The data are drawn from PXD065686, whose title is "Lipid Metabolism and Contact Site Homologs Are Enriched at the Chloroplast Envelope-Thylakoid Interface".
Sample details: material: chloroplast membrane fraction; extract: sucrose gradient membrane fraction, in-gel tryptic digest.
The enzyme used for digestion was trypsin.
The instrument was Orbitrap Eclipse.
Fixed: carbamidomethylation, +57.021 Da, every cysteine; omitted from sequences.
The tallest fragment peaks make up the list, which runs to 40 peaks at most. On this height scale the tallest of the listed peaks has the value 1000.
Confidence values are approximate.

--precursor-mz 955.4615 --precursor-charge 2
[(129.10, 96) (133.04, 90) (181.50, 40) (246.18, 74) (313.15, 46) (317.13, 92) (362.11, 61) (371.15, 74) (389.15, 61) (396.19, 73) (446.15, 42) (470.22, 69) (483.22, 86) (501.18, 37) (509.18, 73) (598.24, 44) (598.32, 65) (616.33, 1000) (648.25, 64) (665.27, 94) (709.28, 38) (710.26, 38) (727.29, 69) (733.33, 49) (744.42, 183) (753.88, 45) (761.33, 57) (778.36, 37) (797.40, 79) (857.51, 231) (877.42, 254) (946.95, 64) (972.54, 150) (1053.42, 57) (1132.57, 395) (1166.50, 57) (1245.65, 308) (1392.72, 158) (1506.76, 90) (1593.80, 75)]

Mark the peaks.
y2	246.18
y6	616.33
y7	744.42
y8	857.51
y9	972.54
y10	1132.57
y11	1245.65
y12	1392.72
y13	1506.76
y13++	753.88
y14	1593.80
y14++	797.40
y15++	877.42
b3	317.13
b6	665.27
b7	778.36
b9	1053.42
b10	1166.50
y6-H2O	598.32
b5-NH3	501.18
b6-NH3	648.25
b7-NH3	761.33
a2	129.10
precursor-NH3++	946.95
internal CSN	362.11
internal PGSE	371.15
internal LCD	389.15
internal PGSEV	470.22
internal CSNF	509.18
imm. C(cam)	133.04

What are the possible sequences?
GVCSNFLCDLKPGSEVK (0.99)